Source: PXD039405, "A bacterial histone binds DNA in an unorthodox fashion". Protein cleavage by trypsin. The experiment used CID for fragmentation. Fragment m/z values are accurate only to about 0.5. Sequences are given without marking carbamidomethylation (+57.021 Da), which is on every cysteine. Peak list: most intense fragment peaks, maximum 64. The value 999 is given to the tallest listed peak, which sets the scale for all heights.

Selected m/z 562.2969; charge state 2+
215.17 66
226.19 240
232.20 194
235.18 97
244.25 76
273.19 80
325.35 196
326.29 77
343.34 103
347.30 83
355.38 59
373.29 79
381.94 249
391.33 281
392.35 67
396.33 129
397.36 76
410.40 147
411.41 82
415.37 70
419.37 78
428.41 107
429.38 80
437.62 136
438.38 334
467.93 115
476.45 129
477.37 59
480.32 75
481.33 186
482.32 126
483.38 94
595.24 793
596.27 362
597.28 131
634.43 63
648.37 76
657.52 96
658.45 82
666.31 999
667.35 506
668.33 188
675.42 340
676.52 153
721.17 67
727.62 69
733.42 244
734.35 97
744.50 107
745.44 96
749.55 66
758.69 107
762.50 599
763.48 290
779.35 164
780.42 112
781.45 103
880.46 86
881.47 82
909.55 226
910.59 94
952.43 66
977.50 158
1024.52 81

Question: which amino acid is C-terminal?
Lysine (K).

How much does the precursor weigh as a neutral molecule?
The m/z less the proton mass (1.00728), all multiplied by 2, is 1122.579 Da.

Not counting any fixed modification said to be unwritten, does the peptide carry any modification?
No.

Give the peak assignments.
y3 +PFK (391.33) | y5 +QR (675.42) | y6 +S (762.50) | y6++ (381.94) | y7 +F (909.55) | y8 +D (1024.52) | b2 +VD (215.17) | b6 (733.42) | b8 +PF (977.50) | y3-H2O (373.29) | y6-H2O (744.50) | y3 isotope (392.35) | y5 isotope (676.52) | b6 isotope (734.35) | y6 isotope (763.48) | y7 isotope (910.59)

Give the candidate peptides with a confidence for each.
- VDFSQRPFK (prob. 0.99)

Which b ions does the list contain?
b2, b6 and b8.

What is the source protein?
Thioredoxin reductase (B9G79_16505, A0A1Z3NC99, Bdellovibrio bacteriovorus), residues 89 to 97 (shared; other genes: 1).